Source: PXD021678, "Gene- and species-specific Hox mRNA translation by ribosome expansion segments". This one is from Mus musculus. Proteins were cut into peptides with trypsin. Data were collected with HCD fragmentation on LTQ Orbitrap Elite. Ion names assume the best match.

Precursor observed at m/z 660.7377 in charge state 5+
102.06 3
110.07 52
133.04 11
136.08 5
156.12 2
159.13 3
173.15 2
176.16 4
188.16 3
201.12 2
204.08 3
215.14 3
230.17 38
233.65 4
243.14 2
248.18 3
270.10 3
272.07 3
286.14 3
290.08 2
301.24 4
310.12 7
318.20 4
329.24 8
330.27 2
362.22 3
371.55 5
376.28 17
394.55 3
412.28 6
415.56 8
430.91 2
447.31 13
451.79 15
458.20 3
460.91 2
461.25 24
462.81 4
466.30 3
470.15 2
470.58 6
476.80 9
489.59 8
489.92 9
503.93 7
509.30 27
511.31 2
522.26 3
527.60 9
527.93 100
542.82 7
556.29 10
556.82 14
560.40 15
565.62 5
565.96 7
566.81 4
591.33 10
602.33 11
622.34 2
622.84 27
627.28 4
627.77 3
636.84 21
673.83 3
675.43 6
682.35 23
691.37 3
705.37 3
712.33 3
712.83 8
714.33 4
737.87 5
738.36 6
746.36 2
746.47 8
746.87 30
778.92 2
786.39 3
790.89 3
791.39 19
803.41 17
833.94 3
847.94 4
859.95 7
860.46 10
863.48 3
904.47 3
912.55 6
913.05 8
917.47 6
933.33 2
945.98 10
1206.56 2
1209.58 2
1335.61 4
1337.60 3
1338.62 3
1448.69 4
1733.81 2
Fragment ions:
y1 +K(tmt)	376.28
y2 +A	447.31
y3 +L	560.40
y4 +D	675.43
y5 +A	746.47
y6++ +R	451.79
y7++ +D	509.30
y8++ +D	566.81
y9++ +A	602.33
y10++ +C(cam)	682.35
y11++ +E	746.87
y12++ +L	803.41
y13++ +L	859.95
y14++ +D	917.47
y15++ +G	945.98
b1 +(tmt)-V	329.24
b2 +H	466.30
b2++	233.65
b3++ +K(tmt)	412.28
b4++ +E	476.80
b4+++	318.20
b5++ +C(cam)	556.82
b5+++	371.55
b6++ +C(cam)	636.84
b7++ +H	705.37
b7+++	470.58
b8+++ +G	489.59
b9++ +D	791.39
b9+++	527.93
b10++ +L	847.94
b10+++	565.62
b11++ +L	904.47
y11-H2O++	737.87
y11-NH3++	738.36
a1	301.24
internal-LE-CO	215.14
internal-LE	243.14
internal-EC(cam)-H2O	272.07
internal-GDL	286.14
internal-EC(cam)	290.08
internal-HGD	310.12
internal-ADDR	458.20
internal-C(cam)HGD	470.15
imm(E)	102.06
imm(H)	110.07
imm(C(cam))	133.04
tag ion	230.17
b8+++ isotope	489.92
b10+++ isotope	565.96
y13++ isotope	860.46
Interpretation: (tmt)-VHK(tmt)EC(cam)C(cam)HGDLLEC(cam)ADDRADLAK(tmt)
Posterior probability: 99%
Modifications: a TMT 6/10/11-plex tag on the N-terminus, a TMT 6/10/11-plex tag on K3, carbamidomethylation on C5, carbamidomethylation on C6, carbamidomethylation on C13 and a TMT 6/10/11-plex tag on K22
Chemical formula: C129[13C]12H230N37[15N]3O44S3
Calculated mass: 3298.6465 Da
Cleavages seen: 21 of 21
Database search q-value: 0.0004
Species: Bos taurus
Neutral mass: 3298.652 Da
Order taken from the database: none